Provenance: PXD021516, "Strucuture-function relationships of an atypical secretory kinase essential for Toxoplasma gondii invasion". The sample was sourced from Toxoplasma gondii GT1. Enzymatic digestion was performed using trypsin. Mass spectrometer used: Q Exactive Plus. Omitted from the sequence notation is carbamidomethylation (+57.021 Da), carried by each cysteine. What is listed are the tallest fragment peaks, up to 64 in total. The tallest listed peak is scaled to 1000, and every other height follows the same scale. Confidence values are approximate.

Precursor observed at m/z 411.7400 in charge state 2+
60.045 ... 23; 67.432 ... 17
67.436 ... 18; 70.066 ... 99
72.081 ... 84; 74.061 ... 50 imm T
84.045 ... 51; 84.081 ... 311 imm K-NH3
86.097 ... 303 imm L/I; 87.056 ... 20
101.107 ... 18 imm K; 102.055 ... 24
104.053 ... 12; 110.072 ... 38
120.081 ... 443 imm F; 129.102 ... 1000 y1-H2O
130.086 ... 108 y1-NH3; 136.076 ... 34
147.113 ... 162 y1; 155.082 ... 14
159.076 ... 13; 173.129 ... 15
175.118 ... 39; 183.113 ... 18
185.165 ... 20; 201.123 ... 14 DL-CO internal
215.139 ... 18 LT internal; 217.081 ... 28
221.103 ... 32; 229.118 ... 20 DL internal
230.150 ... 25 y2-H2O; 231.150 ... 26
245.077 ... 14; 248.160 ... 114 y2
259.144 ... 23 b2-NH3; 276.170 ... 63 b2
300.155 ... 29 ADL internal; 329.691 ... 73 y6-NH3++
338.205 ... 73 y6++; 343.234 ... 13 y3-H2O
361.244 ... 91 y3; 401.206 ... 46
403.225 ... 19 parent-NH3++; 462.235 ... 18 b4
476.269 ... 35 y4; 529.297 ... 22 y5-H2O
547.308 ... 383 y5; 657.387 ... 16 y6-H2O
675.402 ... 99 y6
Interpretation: FKADLTK, probability 0.99
Modifications: none
Molecular formula: C38H63N9O11
Error: +0.9 ppm
Intensity explained: 84%
Protein match: Phosphoglycerate kinase (TGGT1_318230, S7VZ21)